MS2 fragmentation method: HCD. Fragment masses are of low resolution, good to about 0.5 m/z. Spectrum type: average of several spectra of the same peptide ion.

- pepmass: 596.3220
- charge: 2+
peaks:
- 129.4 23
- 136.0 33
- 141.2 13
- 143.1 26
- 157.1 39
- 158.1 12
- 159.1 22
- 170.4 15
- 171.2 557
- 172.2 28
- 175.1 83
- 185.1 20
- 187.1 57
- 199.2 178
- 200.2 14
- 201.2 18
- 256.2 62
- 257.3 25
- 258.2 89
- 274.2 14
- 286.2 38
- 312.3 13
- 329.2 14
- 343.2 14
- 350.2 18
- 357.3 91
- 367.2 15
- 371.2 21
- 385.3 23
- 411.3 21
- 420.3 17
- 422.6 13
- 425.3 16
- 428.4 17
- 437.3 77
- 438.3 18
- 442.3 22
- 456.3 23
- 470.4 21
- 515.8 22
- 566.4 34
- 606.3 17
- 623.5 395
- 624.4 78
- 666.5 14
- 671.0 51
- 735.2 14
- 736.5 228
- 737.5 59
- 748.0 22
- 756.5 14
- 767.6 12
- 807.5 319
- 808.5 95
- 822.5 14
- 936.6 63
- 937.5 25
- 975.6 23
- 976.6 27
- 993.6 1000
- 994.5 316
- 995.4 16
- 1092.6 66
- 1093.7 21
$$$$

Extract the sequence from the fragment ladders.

Converting the precursor at m/z 596.3220 (2+) to neutral mass gives 1190.629 Da.

y-ion series, C-terminus onward, starting at 19.018 (water plus a proton):
y1 175.1: +156.1 = R
y2 274.2: +99.1 = V
y3 437.3: +163.1 = Y
y4 566.4: +129.1 = E
y5 623.5: +57.1 = G
y6 736.5: +113.0 = L/I
y7 807.5: +71.0 = A
y8 936.6: +129.1 = E
y9 993.6: +57.0 = G
y10 1092.6: +99.0 = V
Gap from the last y ion to MH+: 99.0 = V

b series, reading in from the N-terminus, initial value a proton (1.007):
b2 199.2: +198.2 = a mass that would fit P + T, or V + V
b? 385.3: +186.1 = a mass that would fit W, or A + D, or E + G, or S + V
b? 456.3: +71.0 = A

Peptide: VVGEAIGEYVR | calculated mass: 1190.630 Da. The mass differences alone cannot distinguish L from I.

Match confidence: near certain
Assigned peaks: y1 = 175.1, y2 = 274.2, y3 = 437.3, y4 = 566.4, y5 = 623.5, y6 = 736.5, y7 = 807.5, y8 = 936.6, y9 = 993.6, y10 = 1092.6, b2 = 199.2, b4 = 385.3, b5 = 456.3, y1-H2O = 157.1, y9-H2O = 975.6, y9-NH3 = 976.6, a2 = 171.2, a4 = 357.3, Y immonium = 136.0, y5 M+1 = 624.4, y7 M+1 = 808.5, y8 M+1 = 937.5, y9 M+1 = 994.5, y10 M+1 = 1093.7